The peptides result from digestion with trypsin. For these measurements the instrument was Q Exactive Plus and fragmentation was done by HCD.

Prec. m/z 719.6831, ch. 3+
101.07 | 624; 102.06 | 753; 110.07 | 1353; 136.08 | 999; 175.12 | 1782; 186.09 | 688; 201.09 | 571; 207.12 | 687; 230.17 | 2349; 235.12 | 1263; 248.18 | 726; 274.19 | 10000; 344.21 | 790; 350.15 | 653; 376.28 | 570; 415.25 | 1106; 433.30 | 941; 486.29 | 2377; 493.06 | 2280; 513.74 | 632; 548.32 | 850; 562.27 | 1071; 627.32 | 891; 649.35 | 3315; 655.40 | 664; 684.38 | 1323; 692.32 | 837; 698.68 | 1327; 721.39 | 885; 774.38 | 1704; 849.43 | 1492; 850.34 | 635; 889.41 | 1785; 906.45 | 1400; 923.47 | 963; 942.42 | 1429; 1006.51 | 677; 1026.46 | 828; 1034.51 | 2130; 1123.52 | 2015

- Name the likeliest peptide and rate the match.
    (+229.16)-NAAYAEGQPHDFHTDVR: 0.99

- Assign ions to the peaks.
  {"Imm-Q": 101.07, "Imm-E": 102.06, "Imm-H": 110.07, "Imm-Y": 136.08, "y1": 175.12, "int(GQ)": 186.09, "int(AE)": 201.09, "int(PH-CO)": 207.12, "whole tag": 230.17, "int(PH)": 235.12, "y2": 274.19, "b1": 344.21, "int(PHD)": 350.15, "b2": 415.25, "b3": 486.29, "y8^2": 513.74, "y9^2": 562.27, "y5": 627.32, "b4": 649.35, "b11^2": 692.32, "y6": 774.38, "b6": 849.43, "y7": 889.41, "b7": 906.45, "b15^2": 942.42, "a8": 1006.51, "b8": 1034.51, "y9": 1123.52}

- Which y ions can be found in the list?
  y1, y2, y5, y6, y7, y8 and y9.

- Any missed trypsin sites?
  Missed cleavages: none.

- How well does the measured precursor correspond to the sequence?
  The calculated m/z equals 719.6819; accordingly, the error equals +1.7 ppm.

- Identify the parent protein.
  Uncharacterized protein (D0Y83_08760, A0A5P6NBH3), residues 42 to 58; number of other genes with the same peptide: 1.